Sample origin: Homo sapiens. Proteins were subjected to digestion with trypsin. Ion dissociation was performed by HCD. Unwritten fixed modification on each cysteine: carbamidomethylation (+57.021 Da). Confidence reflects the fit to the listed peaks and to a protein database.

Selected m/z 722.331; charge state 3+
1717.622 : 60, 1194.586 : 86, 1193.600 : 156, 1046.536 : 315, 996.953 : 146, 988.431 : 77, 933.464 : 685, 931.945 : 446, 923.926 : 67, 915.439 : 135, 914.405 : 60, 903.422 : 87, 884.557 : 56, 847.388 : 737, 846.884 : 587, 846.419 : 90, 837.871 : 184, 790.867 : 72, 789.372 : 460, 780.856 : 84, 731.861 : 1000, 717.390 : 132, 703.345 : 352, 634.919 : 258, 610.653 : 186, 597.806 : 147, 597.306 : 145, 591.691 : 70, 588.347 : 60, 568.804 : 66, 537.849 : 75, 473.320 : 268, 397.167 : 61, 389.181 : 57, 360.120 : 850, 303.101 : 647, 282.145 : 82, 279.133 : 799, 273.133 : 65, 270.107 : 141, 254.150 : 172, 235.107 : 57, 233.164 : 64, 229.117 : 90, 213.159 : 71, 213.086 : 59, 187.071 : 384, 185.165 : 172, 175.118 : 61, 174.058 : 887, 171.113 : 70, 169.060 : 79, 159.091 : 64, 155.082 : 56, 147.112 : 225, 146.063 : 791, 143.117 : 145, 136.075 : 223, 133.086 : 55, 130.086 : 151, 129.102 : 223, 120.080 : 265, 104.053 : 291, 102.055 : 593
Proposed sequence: (ac)-MEGLDDGPDFLSEEDRGLK (very high)
Modified residues: acetylation on the N-terminus
Share of listed intensity explained: 79%
Bonds covered: 15 of 18
Fragment annotation: imm E (102.055); imm M (104.053); imm F (120.080); y1-H2O (129.102); y1-NH3 (130.086); internal GL-CO (143.117); a1 (146.063); y1 (147.112); internal GP (155.082); internal EG-H2O (169.060); internal GL (171.113); b1 (174.058); internal EG (187.071); internal PD (213.086); internal LD (229.117); internal DGP (270.107); b2 (303.101); b3 (360.120); y4 (473.320); y5 (588.347); y10++ (597.306); y10++ M+1 (597.806); y12++ (703.345); y6 (717.390); y13++ (731.861); y14-NH3++ (780.856); y14++ (789.372); y15-H2O++ (837.871); y7 (846.419); y15++ (846.884); y15++ M+1 (847.388); y16++ (903.422); y8-H2O (915.439); y17++ (931.945); y8 (933.464); y9 (1046.536); y10 (1193.600)